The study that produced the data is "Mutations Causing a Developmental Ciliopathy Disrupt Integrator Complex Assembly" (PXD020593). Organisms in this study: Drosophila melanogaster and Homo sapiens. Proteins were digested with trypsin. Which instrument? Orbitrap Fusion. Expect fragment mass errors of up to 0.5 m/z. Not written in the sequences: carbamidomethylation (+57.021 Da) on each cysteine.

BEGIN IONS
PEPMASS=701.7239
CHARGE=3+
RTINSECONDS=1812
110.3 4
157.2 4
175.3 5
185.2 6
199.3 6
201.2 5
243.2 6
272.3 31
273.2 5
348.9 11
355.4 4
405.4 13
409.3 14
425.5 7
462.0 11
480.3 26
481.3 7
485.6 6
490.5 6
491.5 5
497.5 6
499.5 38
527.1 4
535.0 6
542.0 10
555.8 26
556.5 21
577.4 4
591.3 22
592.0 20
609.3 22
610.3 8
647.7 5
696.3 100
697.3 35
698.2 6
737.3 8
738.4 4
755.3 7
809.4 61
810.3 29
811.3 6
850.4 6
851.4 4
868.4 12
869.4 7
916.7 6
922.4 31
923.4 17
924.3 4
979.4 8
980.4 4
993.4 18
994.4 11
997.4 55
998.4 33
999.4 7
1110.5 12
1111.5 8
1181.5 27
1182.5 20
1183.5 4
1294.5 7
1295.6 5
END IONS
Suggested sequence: EAAIRDVLELALLSEAHPR
Reliability: secure
Mods: none
Molecular formula: C92H155N27O29
Matched intensity: 82%
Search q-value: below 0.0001
Source protein: GM01970p (Rrp46, Q95TW1)
Residues: 81-99
Identified fragments: 175.3: y1, 201.2: b2, 272.3: y2, 348.9: y6++, 405.4: y7++, 409.3: y3, 462.0: y8++ or y4-H2O, 480.3: y4, 481.3: y4 isotope, 497.5: y9++, 499.5: b9++, 555.8: b10++, 591.3: b11++ or y5-H2O, 609.3: y5, 610.3: y5 isotope, 647.7: b12++, 696.3: y6, 697.3: y6 isotope, 737.3: b7-H2O, 755.3: b7, 809.4: y7, 810.3: y7 isotope, 850.4: b8-H2O, 868.4: b8, 869.4: b8 isotope, 922.4: y8, 923.4: y8 isotope, 979.4: b9-H2O or y18-NH3++, 993.4: y9, 994.4: y9 isotope, 997.4: b9, 998.4: b9 isotope, 1110.5: b10, 1111.5: b10 isotope, 1181.5: b11, 1182.5: b11 isotope, 1294.5: b12, 1295.6: b12 isotope